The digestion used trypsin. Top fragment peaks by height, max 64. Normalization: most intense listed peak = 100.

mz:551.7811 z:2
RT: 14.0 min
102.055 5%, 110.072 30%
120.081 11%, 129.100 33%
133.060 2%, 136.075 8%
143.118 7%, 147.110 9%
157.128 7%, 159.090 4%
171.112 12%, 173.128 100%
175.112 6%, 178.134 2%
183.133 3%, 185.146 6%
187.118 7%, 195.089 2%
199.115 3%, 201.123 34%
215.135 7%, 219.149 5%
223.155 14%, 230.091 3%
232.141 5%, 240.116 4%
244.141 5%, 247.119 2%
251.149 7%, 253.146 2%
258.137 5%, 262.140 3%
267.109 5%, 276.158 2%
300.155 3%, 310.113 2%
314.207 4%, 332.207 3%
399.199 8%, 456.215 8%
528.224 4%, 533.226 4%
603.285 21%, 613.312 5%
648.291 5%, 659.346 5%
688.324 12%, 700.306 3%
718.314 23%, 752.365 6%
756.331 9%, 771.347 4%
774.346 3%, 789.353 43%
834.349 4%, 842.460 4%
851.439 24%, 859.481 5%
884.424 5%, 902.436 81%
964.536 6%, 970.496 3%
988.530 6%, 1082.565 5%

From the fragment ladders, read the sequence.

Precursor at m/z 551.7811 and 2+, hence neutral mass 1101.548 Da.

Starting from water plus a proton (19.018), the y series reads from the C-terminus:
y2 262.140: +243.122 = a gap that may be D + K, or R + S (this step gives no order)
y3 399.199: +137.059 = H
y4 456.215: +57.016 = G
y5 603.285: +147.070 = F
y6 718.314: +115.029 = D
y7 789.353: +71.039 = A
y8 902.436: +113.083 = L/I
The gap from the last y ion to the whole peptide (MH+) is 200.12, which corresponds to a gap that may be L/I + S, or T + V (this step gives no order)

We read the b series from the N-terminus, starting from a proton (1.007):
b2 201.123: +200.116 = a gap that may be L/I + S, or T + V (this step gives no order)
b3 314.207: +113.084 = L/I

Putting the steps together: {200.116}LADFGH{243.122}. This is not a full sequence. L stands for leucine or isoleucine, which have the same mass.

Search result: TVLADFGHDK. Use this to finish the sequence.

TV weighs 200.116, for the gap of 200.116.
DK weighs 243.122, for the gap of 243.122.
Peptide mass: 1101.545 Da (calculated).

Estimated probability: 99%
Explained peaks:
Imm-H	110.072
Imm-F	120.081
a2	173.128
GH internal	195.089
b2	201.123
y2	262.140
LAD internal	300.155
GHD internal	310.113
b3	314.207
y3	399.199
y4	456.215
y5	603.285
y6-H2O	700.306
y6	718.314
y7-H2O	771.347
y7	789.353
y8-H2O	884.424
y8	902.436